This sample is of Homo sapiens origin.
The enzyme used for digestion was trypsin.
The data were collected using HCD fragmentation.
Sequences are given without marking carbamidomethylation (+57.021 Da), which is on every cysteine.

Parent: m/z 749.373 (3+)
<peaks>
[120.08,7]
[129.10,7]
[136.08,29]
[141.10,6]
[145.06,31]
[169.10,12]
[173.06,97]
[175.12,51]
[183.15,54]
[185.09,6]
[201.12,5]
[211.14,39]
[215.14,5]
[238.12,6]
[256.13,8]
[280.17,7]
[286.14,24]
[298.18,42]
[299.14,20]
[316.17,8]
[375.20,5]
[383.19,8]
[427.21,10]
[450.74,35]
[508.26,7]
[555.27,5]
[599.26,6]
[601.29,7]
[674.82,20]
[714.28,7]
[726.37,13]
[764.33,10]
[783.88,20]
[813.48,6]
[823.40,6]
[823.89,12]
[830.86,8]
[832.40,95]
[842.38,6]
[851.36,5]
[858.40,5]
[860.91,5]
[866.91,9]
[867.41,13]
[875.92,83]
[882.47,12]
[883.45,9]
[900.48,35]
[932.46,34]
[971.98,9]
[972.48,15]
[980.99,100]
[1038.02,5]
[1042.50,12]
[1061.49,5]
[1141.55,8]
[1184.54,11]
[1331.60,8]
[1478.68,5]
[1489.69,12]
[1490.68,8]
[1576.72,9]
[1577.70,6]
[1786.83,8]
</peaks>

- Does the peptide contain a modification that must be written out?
  Yes, the peptide carries carbamylation on the N-terminus.

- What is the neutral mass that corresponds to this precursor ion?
  2245.097 Da, where the mass equals 3 times (m/z − 1.00728).

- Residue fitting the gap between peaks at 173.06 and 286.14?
  The distance between the peaks is 113.08, which fits the residue mass of leucine or isoleucine (L/I), 113.08.

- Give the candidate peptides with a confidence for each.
  (carb)-ELPLSPAFFGEDGIFRHDR
Probability correct: 99%
Not ruled out: nothing close

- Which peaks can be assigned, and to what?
  immonium F (120.08) | int. PA-28 (141.10) | a1 (145.06) | int. PA (169.10) | b1 (173.06) | y1 (175.12) | int. LP-28 (183.15) | int. SP (185.09) | int. LS (201.12) | int. LP (211.14) | int. SPA-18 (238.12) | int. SPA (256.13) | int. PLS-18 (280.17) | b2 (286.14) | int. PLS (298.18) | int. PAF (316.17) | b3 (383.19) | y3 (427.21) | y7^2 (450.74) | y8^2 (508.26) | y10^2 (601.29) | y11^2 (674.82) | y13^2 (783.88) | y14-18^2 (823.40) | y14-17^2 (823.89) | y14^2 (832.40) | y15-18^2 (866.91) | y15-17^2 (867.41) | y15^2 (875.92) | y7-18 (882.47) | y7-17 (883.45) | y7 (900.48) | y16^2 (932.46) | y17-18^2 (971.98) | y17-17^2 (972.48) | y17^2 (980.99) | y10-17 (1184.54) | y12-17 (1478.68)